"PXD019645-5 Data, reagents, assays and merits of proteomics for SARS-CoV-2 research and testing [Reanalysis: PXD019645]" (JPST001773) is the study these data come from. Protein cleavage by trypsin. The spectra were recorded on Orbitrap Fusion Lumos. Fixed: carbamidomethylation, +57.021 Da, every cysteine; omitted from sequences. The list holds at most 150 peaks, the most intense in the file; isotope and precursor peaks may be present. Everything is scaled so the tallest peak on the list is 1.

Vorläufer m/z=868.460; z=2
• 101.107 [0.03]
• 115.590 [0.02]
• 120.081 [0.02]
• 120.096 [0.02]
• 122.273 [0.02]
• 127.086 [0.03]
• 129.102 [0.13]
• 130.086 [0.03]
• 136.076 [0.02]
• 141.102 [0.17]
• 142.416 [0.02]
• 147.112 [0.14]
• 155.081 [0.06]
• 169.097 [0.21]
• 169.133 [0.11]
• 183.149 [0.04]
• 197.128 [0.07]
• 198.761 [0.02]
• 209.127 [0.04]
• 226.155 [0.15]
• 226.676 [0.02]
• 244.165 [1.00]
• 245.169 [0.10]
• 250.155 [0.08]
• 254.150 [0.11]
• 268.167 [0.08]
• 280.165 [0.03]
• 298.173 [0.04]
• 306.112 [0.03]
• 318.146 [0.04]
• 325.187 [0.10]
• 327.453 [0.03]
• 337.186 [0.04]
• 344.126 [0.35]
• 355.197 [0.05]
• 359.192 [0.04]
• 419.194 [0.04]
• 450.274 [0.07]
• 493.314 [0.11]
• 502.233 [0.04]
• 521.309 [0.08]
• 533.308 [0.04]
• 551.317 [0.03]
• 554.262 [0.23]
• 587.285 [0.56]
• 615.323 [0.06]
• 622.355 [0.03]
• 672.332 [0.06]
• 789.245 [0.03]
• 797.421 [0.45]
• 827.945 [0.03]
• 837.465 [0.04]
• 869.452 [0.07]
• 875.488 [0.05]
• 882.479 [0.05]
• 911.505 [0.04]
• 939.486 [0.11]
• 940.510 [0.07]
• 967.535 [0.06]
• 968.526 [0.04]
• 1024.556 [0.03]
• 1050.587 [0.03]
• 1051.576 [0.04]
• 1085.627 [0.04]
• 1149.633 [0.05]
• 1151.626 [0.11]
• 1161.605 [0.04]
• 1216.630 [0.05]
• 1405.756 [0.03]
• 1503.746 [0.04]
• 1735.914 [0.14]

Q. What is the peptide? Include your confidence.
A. APVGPVTM(ox)GLPLPMDPK [99%]

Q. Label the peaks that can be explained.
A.
y2 244.17
y5 587.29
y7 797.42
int(PMD) 344.13
int(PLPMD) 554.26
b2 169.10
a2 141.10
y2-H2O 226.16
p 1735.91
y1 147.11
y1-H2O 129.10
int(PV-CO) 169.13
a6 493.31
int(PVG) 254.15
y2 isotope 245.17
b4 325.19
b3 268.17
b6 521.31
b3-H2O 250.16
int(PVGPV) 450.27
int(PV) 197.13
int(GP) 155.08
y9 967.54
b12 1149.63
int(GPVT) 355.20
y3 359.19
int(M(ox)GL) 318.15
int(TM(ox)GL) 419.19
int(PVTM(ox)G) 502.23
b12-CH4SO 1085.63
int(PVGPVT) 551.32
b7 622.36
int(GP-CO) 127.09
int(TM(ox)G) 306.11
y1-NH3 130.09
K immonium 101.11

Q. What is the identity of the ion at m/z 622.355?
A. For m/z 622.355, the assignment is b7: the first 7 residues (APVGPVT), charge 1+.